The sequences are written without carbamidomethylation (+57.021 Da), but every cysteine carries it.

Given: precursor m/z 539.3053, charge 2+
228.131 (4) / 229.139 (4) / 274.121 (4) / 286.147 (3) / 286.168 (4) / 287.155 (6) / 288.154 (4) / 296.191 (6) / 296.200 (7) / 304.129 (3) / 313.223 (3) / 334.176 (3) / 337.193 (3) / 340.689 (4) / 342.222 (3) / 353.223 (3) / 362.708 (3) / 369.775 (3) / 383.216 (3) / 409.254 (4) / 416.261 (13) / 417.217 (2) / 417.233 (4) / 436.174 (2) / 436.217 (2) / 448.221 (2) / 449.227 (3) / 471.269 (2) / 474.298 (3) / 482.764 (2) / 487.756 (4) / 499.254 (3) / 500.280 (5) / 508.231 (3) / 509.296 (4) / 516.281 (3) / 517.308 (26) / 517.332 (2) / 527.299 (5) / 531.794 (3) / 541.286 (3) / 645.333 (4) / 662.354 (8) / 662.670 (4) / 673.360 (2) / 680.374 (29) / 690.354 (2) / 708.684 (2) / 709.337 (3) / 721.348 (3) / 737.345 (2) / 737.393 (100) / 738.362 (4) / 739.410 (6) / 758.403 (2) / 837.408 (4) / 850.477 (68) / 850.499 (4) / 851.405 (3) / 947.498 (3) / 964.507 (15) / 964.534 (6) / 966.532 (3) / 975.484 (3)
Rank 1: LNLGYTIQR
Match probability: 99%
Molecular formula: C48H80N14O14; Monoisotopic mass: 1076.5978 Da; Mass error: -1.7 ppm; Bonds covered: 6 of 8; Organism: Caulobacter vibrioides; Neutral mass: 1076.596 Da
Annotation: 416.261: y3, 517.308: y4, 680.374: y5, 340.689: y5²⁺, 737.393: y6, 850.477: y7, 964.534: y8, 482.764: y8²⁺, 228.131: b2, 662.354: b6, 286.147: y2-NH3, 500.280: y4-NH3, 417.233: y7-NH3²⁺, 947.498: y8-NH3, 645.333: b6-NH3, 758.403: b7-NH3, 313.223: a3, 334.176: internal-LGY, 448.221: internal-NLGY

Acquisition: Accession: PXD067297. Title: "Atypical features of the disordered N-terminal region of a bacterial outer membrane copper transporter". Origin (species): Caulobacter vibrioides NA1000. Experimental condition: strain: NA1000; medium: PYE. Protease: trypsin. The instrument in this experiment was timsTOF Pro.